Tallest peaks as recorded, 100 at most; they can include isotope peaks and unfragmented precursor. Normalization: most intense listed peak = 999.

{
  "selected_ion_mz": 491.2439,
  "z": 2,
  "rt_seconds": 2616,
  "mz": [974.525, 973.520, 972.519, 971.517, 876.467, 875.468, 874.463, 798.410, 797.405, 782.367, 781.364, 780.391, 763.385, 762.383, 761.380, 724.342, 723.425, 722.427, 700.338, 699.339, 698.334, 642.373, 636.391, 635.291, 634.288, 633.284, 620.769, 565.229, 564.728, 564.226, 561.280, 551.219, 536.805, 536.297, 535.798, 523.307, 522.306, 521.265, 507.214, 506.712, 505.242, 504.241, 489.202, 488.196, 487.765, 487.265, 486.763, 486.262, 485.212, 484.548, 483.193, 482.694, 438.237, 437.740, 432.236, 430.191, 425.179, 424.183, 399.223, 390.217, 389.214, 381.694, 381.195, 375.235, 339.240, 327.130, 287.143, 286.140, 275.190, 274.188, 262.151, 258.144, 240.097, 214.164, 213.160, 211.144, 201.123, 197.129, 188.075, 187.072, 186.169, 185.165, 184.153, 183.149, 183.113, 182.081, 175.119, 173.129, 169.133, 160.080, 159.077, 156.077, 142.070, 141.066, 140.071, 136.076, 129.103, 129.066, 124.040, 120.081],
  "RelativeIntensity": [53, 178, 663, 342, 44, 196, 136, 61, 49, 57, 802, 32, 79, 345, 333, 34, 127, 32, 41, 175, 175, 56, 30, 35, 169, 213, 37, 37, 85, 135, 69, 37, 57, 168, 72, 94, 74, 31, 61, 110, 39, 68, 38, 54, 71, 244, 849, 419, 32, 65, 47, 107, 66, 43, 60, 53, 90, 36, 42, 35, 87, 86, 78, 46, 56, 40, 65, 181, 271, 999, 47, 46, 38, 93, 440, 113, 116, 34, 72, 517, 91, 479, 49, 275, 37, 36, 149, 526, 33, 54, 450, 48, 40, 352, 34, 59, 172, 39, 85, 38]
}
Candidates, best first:
- TVGYEAWR 70%
Precursor neutral mass: 980.473 Da
Annotated peaks:
* 175.119 = y1 +R
* 432.236 = y3 +AW
* 561.280 = y4 +E
* 724.342 = y5 +Y
* 781.364 = y6 +G
* 201.123 = b2 +TV
* 258.144 = b3 +G
* 183.113 = b2-H2O
* 173.129 = a2
* 136.076 = imm(Y)
* 782.367 = y6 iso1

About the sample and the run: The sample material stems from Moorella thermoacetica ATCC 39073. Sample details: strain: ATCC 39073. Enzyme used for proteolysis: trypsin. Peptides were fragmented with HCD and the spectra were recorded on Orbitrap Fusion Lumos.